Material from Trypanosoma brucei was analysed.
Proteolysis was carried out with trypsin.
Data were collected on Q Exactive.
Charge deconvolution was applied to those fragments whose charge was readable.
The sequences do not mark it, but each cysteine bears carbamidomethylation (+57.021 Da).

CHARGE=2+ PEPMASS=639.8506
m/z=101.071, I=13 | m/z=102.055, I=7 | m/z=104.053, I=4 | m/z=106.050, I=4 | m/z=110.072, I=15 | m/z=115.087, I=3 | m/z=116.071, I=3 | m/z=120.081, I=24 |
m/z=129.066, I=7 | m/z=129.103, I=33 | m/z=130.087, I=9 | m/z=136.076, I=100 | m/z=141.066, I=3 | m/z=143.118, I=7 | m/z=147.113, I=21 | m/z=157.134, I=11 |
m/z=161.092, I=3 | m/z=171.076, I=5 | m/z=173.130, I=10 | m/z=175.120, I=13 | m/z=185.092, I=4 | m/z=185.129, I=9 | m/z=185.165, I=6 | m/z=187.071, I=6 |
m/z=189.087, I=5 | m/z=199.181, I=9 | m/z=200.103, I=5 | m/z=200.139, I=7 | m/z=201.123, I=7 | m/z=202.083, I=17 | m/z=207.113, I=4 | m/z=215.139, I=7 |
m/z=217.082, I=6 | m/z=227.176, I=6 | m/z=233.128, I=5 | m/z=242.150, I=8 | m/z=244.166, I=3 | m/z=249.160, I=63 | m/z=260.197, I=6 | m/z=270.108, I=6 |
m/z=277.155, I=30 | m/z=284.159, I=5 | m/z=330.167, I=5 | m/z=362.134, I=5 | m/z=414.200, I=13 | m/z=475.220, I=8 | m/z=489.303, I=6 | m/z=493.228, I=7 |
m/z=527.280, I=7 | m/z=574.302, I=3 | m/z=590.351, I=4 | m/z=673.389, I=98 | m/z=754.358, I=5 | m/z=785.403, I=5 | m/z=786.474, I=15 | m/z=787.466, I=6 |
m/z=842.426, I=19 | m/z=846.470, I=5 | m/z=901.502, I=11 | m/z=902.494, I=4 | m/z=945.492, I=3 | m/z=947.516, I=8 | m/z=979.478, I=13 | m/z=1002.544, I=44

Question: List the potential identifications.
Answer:
1. LYTDIPSTQLK - 99%

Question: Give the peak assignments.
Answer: 136.076 (imm Y), 673.389 (y6+), 249.160 (a2+), 1002.544 (y9+), 129.103 (y1-H2O+), 277.155 (b2+), 147.113 (y1+), 786.474 (y7+), 101.071 (imm Q), 414.200 (internal-PSTQ), 901.502 (y8+), 130.087 (y1-NH3+), 242.150 (internal-QL), 475.220 (b4-H2O+), 527.280 (internal-PSTQL), 493.228 (b4+), 217.082 (internal-TD), 260.197 (y2+), 489.303 (y4+), 330.167 (internal-TDI), 189.087 (internal-ST), 171.076 (internal-ST-H2O), 185.092 (internal-PS), 574.302 (y10-H2O++), 161.092 (internal-ST-CO)

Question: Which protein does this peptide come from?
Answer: Phosphoacetylglucosamine mutase (Tb08.25L8.80, Q57XH7), residues 503 to 513.